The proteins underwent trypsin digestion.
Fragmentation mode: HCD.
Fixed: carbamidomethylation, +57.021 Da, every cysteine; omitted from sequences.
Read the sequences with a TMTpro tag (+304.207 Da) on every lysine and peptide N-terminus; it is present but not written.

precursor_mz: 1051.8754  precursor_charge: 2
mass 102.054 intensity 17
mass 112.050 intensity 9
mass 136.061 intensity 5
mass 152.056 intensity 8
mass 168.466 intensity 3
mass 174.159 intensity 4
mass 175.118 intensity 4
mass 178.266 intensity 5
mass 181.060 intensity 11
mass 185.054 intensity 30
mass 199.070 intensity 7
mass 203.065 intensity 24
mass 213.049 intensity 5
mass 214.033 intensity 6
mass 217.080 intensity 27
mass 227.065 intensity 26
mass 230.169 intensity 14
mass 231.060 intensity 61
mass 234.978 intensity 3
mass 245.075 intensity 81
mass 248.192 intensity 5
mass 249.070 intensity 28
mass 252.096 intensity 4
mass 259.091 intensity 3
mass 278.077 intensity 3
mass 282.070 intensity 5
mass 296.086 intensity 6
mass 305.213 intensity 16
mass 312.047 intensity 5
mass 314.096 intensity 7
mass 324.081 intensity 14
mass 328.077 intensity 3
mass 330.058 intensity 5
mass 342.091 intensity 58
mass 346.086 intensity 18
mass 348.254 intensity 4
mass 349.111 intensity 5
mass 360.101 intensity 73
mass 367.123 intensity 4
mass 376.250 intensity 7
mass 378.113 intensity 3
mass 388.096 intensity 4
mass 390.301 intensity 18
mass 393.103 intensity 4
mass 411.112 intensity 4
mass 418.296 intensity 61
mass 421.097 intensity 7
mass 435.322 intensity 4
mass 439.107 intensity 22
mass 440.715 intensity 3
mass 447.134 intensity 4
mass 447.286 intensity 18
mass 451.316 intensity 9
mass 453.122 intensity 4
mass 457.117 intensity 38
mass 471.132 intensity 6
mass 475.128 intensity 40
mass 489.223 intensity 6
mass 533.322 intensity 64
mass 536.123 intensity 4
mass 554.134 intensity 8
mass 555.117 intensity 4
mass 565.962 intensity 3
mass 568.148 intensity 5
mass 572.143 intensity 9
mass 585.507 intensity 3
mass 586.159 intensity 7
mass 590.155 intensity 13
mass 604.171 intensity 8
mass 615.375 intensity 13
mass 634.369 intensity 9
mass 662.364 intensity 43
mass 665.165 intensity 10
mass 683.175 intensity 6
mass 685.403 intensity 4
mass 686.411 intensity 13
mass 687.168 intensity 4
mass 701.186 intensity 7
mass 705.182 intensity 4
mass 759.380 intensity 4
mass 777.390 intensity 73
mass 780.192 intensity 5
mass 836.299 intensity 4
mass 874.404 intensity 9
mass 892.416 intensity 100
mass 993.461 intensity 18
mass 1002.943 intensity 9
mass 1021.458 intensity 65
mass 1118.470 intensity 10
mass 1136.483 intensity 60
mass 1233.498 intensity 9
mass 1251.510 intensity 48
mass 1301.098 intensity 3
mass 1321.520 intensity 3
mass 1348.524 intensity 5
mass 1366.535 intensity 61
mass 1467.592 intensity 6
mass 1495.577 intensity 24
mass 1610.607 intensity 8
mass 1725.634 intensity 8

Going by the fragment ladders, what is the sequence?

Precursor record: m/z 1051.8754 | charge 2+ | neutral mass 2101.736 Da.

b ladder as read from the N-terminus, with a proton (1.007) as the base:
b1 418.296: +417.289 = L/I with the terminal +304.21
b2 533.322: +115.026 = D
b3 662.364: +129.042 = E
b4 777.390: +115.026 = D
b5 892.416: +115.026 = D
b6 1021.458: +129.042 = E
b7 1136.483: +115.025 = D
b8 1251.510: +115.027 = D
b9 1366.535: +115.025 = D
b10 1495.577: +129.042 = E
b11 1610.607: +115.030 = D
b12 1725.634: +115.027 = D
What is left from the last b ion to MH+ less water: 359.10 = a gap (residues unknown)

Combined: LDEDDEDDDEDD<gap 359.10>. These steps give only the mass of each gap. Any L could be I.

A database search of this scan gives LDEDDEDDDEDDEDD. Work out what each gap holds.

The gap of 359.10 is EDD, calculated 359.096.
Calculated mass 2101.742 Da; observed 2101.736 Da.

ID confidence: 99%
Matched peaks: 892.42 [b5], 245.08 [DE internal], 777.39 [b4], 360.10 [y3-H2O], 1021.46 [b6], 533.32 [b2], 418.30 [b1], 231.06 [y2-H2O], 1366.54 [b9], 1136.48 [b7], 1251.51 [b8], 662.36 [b3], 475.13 [y4-H2O], 249.07 [y2], 217.08 [DE-CO internal], 227.07 [DE-H2O internal], 1495.58 [b10], 993.46 [a6], 390.30 [a1], 346.09 [DDD internal], 102.05 [imm E], 305.21 [tag ion], 590.16 [y5-H2O], 1118.47 [b7-H2O], 1233.50 [b8-H2O], 634.37 [a3], 874.40 [b5-H2O], 1610.61 [b11], 1725.63 [b12], 1467.59 [a10], 1348.52 [b9-H2O], 759.38 [b4-H2O], 378.11 [y3]